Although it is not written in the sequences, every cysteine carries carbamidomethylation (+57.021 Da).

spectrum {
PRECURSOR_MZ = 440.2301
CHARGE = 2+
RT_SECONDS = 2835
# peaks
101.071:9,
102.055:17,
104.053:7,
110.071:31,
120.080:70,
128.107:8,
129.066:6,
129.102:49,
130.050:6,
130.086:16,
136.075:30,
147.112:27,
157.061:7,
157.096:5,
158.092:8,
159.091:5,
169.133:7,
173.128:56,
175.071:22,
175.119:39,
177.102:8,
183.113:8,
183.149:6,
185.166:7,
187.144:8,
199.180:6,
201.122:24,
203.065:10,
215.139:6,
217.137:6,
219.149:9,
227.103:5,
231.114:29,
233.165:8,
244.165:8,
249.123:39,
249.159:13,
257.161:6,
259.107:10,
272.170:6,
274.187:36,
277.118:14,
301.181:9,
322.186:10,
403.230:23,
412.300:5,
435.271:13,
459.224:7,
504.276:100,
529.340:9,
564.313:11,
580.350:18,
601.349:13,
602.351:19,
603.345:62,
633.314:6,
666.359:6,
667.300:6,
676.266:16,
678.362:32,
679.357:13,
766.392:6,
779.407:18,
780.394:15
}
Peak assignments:
- a1, 102.055
- immonium F, 120.080
- y1-NH3, 158.092
- y1, 175.119
- a2, 249.123
- y2-NH3, 257.161
- b2-H2O, 259.107
- y2, 274.187
- b2, 277.118
- y3, 403.230
- b4-H2O, 459.224
- y4, 504.276
- y5, 603.345
Suggested sequence: EFVTEVR [very strong]
Calculated monoisotopic mass: 878.4498 Da
Bond coverage: 5 of 6
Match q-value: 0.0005
Observed mass: 878.446 Da
Residues the ladder does not order: E1-F2

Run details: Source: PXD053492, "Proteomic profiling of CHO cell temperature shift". Sample origin: Cricetulus griseus. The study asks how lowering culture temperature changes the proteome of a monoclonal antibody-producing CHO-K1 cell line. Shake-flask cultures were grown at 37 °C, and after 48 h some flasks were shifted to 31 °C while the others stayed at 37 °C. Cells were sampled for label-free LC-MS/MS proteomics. The sample: strain: CHO-K1 (monoclonal antibody producing); material: cells; medium: SFM-II; treatment: temperature shift to 31 °C. Protease: trypsin. Fragmentation: HCD; instrument: Orbitrap Eclipse.